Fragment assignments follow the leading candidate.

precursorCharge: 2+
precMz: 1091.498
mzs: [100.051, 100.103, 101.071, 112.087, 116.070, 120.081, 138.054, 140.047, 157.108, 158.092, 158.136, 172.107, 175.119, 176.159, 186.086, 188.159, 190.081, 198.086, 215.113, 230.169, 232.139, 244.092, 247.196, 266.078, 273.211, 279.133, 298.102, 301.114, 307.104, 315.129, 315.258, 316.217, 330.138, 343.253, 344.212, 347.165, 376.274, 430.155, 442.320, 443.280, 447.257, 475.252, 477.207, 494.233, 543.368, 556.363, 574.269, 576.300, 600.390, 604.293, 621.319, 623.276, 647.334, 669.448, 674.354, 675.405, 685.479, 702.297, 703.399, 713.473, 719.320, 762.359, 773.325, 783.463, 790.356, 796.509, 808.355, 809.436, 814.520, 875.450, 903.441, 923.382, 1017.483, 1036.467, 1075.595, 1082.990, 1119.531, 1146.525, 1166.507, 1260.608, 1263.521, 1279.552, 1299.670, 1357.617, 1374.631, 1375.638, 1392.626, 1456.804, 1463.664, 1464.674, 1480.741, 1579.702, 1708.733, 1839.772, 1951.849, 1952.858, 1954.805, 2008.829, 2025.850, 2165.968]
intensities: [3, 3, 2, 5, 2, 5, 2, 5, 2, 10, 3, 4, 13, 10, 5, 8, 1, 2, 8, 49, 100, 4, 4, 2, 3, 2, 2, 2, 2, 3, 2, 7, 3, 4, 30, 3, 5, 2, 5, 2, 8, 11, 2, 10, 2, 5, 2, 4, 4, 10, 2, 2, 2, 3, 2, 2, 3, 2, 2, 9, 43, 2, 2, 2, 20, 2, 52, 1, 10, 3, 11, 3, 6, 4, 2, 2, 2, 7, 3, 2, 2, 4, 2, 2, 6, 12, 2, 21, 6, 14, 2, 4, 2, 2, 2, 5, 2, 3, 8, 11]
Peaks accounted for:
y1	175.119
y2	232.139
y3	347.165
y4	494.233
y5	623.276
y7	808.355
y8	923.382
y9	1036.467
y11	1279.552
y12	1392.626
y13	1463.664
b1	344.212
b2	475.252
b3	604.293
b4	719.320
b5	790.356
b6	903.441
b7	1017.483
b8	1146.525
b10	1374.631
y1-18	157.108
y1-17	158.092
y2-17	215.113
y3-17	330.138
y4-17	477.207
b4-17	702.297
b5-17	773.325
b10-17	1357.617
a1	316.217
a2	447.257
a3	576.300
a5	762.359
a6	875.450
precursor-17(2+)	1082.990
internal GQ	186.086
internal NE	244.092
internal DGQ	301.114
internal GQE	315.129
internal DGQE	430.155
imm Q	101.071
imm R-17	112.087
imm F	120.081
intact tag	230.169
Best match: (+229.16)-NMEDAINELDGQEFDGR, 99%
Modified residues: a TMT 6/10/11-plex tag on the N-terminus
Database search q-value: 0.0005
Source protein: Serine/arginine-rich splicing factor 2 (NEMVEDRAFT_v1g172093, A7SMB0)
Residues: 57-73
Organism: Nematostella vectensis
Precursor neutral mass: 2180.981 Da
Residues the ladder does not order: G11-Q12

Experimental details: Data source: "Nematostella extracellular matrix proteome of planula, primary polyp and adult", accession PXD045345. This one is from Nematostella vectensis. Protease used: trypsin. Tandem mass spectra were obtained on Q Exactive.